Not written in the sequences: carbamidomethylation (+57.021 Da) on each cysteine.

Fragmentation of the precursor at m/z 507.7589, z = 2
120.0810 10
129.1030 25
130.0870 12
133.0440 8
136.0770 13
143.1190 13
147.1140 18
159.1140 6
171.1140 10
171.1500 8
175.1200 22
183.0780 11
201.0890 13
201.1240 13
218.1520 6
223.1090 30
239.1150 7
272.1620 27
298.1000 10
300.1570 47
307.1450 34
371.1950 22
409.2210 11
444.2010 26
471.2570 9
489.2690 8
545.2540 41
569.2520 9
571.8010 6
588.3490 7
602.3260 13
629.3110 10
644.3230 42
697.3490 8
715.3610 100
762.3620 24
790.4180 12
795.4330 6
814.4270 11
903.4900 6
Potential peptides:
1. [Formyl]-TAVAVTHCK 0.85
Mods: formylation on the N-terminus; Elemental formula: C42H71N13O14S; Calculated monoisotopic mass: 1013.4964 Da; Error: +6.7 ppm; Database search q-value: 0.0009
Ions assigned:
| m/z | ion |
|---|---|
| 147.11 | y1 |
| 307.15 | y2 |
| 444.20 | y3 |
| 545.25 | y4 |
| 644.32 | y5 |
| 715.36 | y6 |
| 814.43 | y7 |
| 201.09 | b2 |
| 300.16 | b3 |
| 371.20 | b4 |
| 129.10 | y1-H2O |
| 130.09 | y1-NH3 |
| 697.35 | y6-H2O |
| 183.08 | b2-H2O |
| 272.16 | a3 |
| 143.12 | AV-CO internal |
| 171.11 | AV internal |
| 201.12 | VT internal |
| 239.12 | TH internal |
| 298.10 | HC internal |
| 409.22 | AVTH internal |
| 133.04 | imm(C(cam)) |

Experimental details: The biological material was derived from Arabidopsis thaliana. Experimental condition: strain: Col-0; genotype: wild type; material: seedlings (cotyledons); treatment: lincomycin; time: 6 days after sowing; extract: soluble protein fraction. The peptides result from digestion with trypsin. The mass spectrometer used for acquisition was Q Exactive.